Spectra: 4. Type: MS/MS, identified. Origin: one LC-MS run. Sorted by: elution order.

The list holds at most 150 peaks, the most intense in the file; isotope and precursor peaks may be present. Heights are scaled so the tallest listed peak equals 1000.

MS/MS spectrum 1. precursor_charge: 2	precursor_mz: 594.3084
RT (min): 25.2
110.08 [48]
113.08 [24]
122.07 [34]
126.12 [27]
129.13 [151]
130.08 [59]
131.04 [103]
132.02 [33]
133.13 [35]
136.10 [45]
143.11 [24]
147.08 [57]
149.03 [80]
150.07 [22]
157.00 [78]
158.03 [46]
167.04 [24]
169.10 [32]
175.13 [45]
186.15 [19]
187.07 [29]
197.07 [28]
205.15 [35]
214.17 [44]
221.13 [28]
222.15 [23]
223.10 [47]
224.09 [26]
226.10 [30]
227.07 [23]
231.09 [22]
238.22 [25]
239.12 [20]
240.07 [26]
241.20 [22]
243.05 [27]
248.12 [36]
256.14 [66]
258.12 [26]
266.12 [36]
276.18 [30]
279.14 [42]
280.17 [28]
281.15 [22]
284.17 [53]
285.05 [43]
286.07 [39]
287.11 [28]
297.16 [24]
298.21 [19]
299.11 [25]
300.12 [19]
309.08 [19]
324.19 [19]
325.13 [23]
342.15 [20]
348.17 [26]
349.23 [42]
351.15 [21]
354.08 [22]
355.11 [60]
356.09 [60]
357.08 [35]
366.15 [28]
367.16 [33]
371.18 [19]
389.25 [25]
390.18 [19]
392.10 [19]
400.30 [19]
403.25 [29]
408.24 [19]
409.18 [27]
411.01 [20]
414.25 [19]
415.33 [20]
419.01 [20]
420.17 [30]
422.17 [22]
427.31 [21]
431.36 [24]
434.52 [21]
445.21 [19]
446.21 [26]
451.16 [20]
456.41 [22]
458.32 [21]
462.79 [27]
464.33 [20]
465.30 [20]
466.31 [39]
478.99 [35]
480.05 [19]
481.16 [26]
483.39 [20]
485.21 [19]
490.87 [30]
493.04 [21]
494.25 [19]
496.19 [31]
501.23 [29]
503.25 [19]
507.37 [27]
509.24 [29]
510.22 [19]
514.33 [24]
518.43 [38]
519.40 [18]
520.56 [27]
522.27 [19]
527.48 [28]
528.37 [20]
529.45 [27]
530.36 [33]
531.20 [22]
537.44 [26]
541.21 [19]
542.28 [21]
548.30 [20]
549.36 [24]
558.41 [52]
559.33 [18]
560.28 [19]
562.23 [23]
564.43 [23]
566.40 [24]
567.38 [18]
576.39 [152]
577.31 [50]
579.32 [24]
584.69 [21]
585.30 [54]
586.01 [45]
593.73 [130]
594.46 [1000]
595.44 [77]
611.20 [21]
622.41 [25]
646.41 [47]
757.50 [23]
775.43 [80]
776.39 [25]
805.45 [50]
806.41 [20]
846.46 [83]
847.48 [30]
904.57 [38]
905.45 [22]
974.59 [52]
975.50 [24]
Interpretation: VNQAEQEITR
Match confidence: probable
Calculated mass: 1186.5942 Da | Matched intensity: 12% | Protein: Uncharacterized protein (Tb08.5H5.720, Q57UI2)
Annotation:
y1 175.13
y2 276.18
y3 389.25
y4 518.43
y5 646.41
y6 775.43
y7 846.46
y8 974.59
b2 214.17
b3 342.15
b5 542.28
b2-NH3 197.07
b3-NH3 325.13
a2 186.15
prec-H2O^2 585.30
y6 13C 776.39
y7 13C 847.48
y8 13C 975.50

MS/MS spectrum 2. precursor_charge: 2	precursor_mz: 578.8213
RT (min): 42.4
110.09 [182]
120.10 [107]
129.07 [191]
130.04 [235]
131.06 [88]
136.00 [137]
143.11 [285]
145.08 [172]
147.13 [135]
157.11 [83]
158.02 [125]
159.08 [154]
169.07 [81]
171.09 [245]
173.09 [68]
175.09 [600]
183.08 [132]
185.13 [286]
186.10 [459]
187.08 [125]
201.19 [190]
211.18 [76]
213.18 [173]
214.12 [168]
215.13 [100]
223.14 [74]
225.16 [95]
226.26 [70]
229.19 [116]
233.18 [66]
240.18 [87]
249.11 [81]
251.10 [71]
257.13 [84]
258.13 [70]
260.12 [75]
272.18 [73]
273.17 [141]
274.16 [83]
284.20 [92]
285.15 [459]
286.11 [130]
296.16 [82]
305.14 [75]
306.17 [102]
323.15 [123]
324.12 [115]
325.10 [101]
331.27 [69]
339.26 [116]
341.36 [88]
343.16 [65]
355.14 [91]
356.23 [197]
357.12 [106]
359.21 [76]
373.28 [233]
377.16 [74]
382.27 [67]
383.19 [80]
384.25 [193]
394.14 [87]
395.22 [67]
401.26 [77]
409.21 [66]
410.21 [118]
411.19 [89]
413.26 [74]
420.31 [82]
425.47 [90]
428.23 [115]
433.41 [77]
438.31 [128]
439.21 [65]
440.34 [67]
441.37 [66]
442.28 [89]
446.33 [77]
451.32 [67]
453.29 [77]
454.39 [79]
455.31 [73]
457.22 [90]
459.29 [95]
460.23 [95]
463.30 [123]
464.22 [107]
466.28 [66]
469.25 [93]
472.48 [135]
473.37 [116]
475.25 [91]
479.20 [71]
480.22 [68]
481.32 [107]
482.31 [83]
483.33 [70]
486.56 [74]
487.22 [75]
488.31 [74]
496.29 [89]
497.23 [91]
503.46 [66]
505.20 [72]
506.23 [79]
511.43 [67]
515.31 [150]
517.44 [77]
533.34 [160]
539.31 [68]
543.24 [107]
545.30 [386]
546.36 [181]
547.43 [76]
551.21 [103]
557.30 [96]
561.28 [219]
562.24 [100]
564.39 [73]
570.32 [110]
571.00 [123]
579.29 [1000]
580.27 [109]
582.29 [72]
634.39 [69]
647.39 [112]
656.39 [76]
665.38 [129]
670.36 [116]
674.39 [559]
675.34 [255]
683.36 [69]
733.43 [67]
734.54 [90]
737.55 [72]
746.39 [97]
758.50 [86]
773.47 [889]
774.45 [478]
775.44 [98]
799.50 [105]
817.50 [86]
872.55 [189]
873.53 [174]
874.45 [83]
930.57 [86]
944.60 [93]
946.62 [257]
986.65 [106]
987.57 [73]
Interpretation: GLNVVEGDVVR
Match confidence: confident
Calculated mass: 1155.6248 Da | Matched intensity: 28% | Protein: TRUD domain-containing protein (Tb11.02.3800, Q385G9)
Annotation:
y1 175.09
y2 274.16
y3 373.28
y4 488.31
y5 545.30
y6 674.39
y7 773.47
y8 872.55
b2 171.09
b3 285.15
b4 384.25
b5 483.33
y1-H2O 157.11
b5-NH3 466.28
a2 143.11
a3 or y2-NH3 257.13
a4 or y3-NH3 356.23
y5 13C 546.36
y6 13C 675.34
y7 13C 774.45

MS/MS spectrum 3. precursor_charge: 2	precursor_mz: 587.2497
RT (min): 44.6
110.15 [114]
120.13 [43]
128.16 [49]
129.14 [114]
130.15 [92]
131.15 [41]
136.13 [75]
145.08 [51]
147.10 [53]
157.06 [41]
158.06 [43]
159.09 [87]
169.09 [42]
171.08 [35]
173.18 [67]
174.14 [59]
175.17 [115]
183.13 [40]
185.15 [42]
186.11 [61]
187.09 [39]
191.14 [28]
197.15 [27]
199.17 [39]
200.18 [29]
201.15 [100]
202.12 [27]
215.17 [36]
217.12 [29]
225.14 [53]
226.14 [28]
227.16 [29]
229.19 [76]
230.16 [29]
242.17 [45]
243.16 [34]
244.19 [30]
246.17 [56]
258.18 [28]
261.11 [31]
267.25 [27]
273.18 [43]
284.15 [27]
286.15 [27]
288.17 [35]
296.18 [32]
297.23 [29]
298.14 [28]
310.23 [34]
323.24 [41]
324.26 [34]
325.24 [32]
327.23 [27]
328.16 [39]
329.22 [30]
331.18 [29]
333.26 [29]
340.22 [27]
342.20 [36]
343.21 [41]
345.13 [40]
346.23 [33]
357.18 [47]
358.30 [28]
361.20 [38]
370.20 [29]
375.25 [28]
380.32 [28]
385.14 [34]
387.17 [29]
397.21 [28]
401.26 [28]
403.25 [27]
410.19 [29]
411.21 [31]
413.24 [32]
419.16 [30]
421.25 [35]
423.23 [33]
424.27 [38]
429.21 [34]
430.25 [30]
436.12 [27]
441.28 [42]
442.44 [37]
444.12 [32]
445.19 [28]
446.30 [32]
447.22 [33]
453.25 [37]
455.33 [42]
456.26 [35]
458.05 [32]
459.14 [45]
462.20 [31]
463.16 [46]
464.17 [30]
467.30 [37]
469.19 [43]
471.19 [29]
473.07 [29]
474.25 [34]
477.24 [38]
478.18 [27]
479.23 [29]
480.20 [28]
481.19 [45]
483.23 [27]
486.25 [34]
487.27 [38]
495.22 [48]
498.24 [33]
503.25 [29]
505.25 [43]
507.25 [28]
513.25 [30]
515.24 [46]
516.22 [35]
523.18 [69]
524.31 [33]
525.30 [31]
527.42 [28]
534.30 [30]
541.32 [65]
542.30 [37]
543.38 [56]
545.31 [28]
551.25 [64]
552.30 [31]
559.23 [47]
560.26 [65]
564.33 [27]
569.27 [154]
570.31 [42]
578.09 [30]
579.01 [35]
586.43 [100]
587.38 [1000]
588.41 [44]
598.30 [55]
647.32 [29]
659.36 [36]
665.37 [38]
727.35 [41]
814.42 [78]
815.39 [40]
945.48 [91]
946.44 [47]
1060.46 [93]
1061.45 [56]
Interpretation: IDMSEYMER
Match confidence: probable
Calculated mass: 1172.4842 Da | Matched intensity: 13% | Protein: ATP-dependent Clp protease subunit, heat shock protein 78 (HSP78), putative (10C8.315, Q587G1)
Annotation:
y1 175.17
y4 598.30
y5 727.35
y6 814.42
y7 945.48
y8 1060.46
b2 229.19
b4 447.22
b3-H2O 342.20
b4-H2O 429.21
a2 201.15
Imm-Y 136.13
y6 13C 815.39
y7 13C 946.44
y8 13C 1061.45

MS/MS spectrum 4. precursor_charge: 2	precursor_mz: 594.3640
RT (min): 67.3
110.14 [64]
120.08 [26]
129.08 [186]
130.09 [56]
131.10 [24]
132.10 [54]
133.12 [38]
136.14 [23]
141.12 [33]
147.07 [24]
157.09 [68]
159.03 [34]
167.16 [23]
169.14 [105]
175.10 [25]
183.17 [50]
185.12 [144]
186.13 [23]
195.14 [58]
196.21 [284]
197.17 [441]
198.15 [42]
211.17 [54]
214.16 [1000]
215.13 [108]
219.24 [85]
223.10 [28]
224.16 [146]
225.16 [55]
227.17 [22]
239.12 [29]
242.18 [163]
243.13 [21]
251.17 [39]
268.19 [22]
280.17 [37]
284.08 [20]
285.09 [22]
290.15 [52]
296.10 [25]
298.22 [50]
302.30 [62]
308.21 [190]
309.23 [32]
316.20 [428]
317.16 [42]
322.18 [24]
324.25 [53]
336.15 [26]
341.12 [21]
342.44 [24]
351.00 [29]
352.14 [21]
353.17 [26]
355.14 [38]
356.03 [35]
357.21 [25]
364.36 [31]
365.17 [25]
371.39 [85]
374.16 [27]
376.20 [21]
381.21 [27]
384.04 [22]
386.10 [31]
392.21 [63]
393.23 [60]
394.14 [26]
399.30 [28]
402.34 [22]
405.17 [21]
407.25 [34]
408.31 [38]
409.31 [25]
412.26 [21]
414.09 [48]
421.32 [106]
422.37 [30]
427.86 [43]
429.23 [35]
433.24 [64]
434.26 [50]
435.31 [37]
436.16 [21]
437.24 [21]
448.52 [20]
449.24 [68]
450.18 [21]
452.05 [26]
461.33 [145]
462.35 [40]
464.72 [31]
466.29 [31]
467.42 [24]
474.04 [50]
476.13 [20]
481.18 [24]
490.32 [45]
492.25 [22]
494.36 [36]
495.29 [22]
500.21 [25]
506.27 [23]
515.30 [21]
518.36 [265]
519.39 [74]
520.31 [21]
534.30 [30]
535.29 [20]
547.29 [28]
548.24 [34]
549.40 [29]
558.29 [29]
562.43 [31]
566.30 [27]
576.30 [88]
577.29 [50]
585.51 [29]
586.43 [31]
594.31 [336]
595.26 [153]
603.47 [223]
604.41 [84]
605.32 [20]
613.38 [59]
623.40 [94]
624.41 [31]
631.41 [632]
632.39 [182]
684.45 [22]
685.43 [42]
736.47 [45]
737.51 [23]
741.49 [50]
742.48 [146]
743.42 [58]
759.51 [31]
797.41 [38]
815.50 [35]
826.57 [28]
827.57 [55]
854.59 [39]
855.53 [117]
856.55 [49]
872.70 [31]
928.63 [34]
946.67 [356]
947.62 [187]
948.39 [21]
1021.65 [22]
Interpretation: QIPILHGLPSL
Match confidence: probable
Calculated mass: 1186.7074 Da | Matched intensity: 30% | Protein: L-threonine 3-dehydrogenase, mitochondrial (Tb06.5F5.290, Q583Q5)
Annotation:
y1 132.10
y2 219.24
y3 316.20
y4 429.23
y6 623.40
y7 736.47
y9 946.67
b2 242.18
b7 759.51
b2-H2O 224.16
b3-NH3 322.18
b6-H2O 684.45
b7-H2O 741.49
b7-NH3 742.48
b8-H2O 854.59
b8-NH3 855.53
a2 214.16
Imm-H 110.14
y6 13C 624.41
y7 13C 737.51
b7-NH3 13C 743.42
b8-NH3 13C 856.55
y9 13C 947.62

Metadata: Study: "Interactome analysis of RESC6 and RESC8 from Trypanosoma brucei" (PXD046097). In terms of species, the sample is from Trypanosoma brucei. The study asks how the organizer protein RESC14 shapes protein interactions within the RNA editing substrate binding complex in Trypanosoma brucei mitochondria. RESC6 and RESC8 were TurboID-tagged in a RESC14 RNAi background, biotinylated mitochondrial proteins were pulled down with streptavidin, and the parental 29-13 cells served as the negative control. Protease: trypsin. Fragmentation: HCD; instrument: Orbitrap Fusion Lumos. Fragment m/z values are accurate only to about 0.5.